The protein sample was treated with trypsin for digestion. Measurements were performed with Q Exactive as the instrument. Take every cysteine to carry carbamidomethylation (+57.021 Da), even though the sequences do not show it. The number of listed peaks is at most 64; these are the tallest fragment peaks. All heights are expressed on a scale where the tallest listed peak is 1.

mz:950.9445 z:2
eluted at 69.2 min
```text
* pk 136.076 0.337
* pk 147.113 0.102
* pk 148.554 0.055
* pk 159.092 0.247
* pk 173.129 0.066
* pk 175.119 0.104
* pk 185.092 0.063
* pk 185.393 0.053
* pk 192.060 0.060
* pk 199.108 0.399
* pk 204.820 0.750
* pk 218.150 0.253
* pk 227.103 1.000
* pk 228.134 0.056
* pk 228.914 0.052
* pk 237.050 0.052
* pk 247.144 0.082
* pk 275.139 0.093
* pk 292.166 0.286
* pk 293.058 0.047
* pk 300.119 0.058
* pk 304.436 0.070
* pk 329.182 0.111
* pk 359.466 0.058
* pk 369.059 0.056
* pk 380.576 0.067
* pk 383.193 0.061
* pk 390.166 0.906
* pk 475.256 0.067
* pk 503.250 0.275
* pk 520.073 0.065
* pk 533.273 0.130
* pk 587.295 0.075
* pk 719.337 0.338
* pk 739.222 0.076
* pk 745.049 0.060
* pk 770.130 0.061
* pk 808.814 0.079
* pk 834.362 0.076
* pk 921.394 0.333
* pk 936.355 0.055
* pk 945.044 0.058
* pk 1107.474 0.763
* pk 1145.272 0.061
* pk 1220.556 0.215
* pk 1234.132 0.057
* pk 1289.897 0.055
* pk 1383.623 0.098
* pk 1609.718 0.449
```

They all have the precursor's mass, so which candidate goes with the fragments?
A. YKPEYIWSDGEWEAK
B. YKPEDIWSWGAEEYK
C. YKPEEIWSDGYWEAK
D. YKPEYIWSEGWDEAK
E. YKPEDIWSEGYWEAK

Option A: YKPEYIWSDGEWEAK. Matched b and y ions by option: 11 for A, 4 for B, 6 for C, 9 for D and 6 for E.

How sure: near certain
Assigned peaks: {"227.103": "internal PE", "390.166": "internal PEY", "1107.474": "y9", "1609.718": "y13", "199.108": "internal PE-CO", "719.337": "y6", "136.076": "Y immonium", "921.394": "y8", "292.166": "b2", "503.250": "internal PEYI", "218.150": "y2", "159.092": "W immonium", "1220.556": "y10", "533.273": "y4", "329.182": "y3-H2O", "147.113": "y1", "1383.623": "y11", "275.139": "b2-NH3", "834.362": "y7"}